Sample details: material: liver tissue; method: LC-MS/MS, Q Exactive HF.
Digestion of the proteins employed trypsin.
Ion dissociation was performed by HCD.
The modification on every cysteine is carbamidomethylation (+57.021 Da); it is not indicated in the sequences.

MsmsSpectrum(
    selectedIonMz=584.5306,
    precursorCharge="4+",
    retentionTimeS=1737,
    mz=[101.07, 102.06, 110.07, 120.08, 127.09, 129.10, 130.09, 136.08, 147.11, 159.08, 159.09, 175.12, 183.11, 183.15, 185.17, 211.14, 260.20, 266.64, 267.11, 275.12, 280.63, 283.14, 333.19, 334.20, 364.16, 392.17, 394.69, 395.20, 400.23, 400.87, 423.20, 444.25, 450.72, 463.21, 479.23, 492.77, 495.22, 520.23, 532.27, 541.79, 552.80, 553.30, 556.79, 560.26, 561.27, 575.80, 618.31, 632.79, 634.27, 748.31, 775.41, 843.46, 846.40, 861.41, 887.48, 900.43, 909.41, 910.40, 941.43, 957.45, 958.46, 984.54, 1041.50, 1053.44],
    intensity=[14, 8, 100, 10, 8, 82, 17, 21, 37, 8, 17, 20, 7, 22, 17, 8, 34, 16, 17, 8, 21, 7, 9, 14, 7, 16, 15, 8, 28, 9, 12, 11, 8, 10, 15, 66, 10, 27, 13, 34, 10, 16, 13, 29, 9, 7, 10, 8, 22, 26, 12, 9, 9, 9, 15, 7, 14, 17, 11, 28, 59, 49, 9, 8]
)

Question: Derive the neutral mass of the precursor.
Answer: 2334.093 Da, i.e. (m/z − 1.00728) × 4.

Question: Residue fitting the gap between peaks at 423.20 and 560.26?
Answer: That is a gap of 137.06, so it matches histidine (H) (residue mass 137.06).

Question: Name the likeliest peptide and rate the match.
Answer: HEVGHIDNSM(+15.99)KIPLNNGAGCR
Probability correct: 0.99
Lower-ranked matches: none

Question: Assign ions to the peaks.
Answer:
ion	m/z
imm E	102.06
imm H	110.07
y1	175.12
b2	267.11
b5++	280.63
y3	392.17
b7++	394.69
b4	423.20
y4	463.21
b9++	495.22
y5	520.23
a5	532.27
b5	560.26
b11++	632.79
y6	634.27
y7	748.31
y8	861.41
y9-NH3	941.43
y9	958.46

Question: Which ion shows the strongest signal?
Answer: m/z 110.07 = imm H; the immonium ion of histidine.

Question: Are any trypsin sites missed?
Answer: 1, after K11.

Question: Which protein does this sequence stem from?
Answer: Endoplasmic reticulum-Golgi intermediate compartment protein 1 (ERGIC1, Q969X5), residues 96 to 116.